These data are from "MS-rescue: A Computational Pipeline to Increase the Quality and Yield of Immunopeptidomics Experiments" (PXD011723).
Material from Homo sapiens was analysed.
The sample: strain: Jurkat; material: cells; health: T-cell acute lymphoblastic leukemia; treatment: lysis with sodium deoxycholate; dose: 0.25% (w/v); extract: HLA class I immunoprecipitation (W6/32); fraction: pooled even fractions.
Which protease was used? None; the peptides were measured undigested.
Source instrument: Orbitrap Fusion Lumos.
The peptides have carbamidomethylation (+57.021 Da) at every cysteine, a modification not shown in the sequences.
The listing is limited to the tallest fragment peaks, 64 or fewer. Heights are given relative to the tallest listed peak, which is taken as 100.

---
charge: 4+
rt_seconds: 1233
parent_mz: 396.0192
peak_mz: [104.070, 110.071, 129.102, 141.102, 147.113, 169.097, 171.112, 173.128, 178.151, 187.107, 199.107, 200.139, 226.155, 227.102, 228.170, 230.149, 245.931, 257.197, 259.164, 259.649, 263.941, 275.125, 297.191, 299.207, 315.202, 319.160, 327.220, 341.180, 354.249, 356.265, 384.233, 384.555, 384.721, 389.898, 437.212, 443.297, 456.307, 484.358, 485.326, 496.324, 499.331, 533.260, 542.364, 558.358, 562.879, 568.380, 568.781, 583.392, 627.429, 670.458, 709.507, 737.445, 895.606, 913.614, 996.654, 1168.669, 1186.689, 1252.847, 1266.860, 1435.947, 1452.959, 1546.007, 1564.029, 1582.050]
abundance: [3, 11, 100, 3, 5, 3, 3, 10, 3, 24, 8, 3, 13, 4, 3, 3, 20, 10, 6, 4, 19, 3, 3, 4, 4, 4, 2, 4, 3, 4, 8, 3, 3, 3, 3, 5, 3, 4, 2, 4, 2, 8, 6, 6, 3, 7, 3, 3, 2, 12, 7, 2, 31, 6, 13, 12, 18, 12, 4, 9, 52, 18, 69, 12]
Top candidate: KSIKKTPKKVKKPA
Confidence: 0.99
Modifications: none
Monoisotopic mass: 1580.0501 Da
Precursor mass error: -1.5 ppm
Matched intensity: 33%
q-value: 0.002
Species: Homo sapiens
Precursor neutral mass: 1580.048 Da
Fragment annotation: y2 = 187.107 | y3 = 315.202 | y4 = 443.297 | y5 = 542.364 | y6 = 670.458 | y8 = 895.606 | y8(3+) = 299.207 | y9 = 996.654 | y10(2+) = 562.879 | y11 = 1252.847 | y13 = 1452.959 | b8(2+) = 456.307 | b11 = 1266.860 | y2-H2O = 169.097 | y3-H2O = 297.191 | y6-NH3(2+) = 327.220 | b2-NH3 = 199.107 | b5-NH3 = 568.380 | PKK internal = 354.249 | KKV internal = 356.265 | KKVK internal = 484.358 | PKKVKK internal = 709.507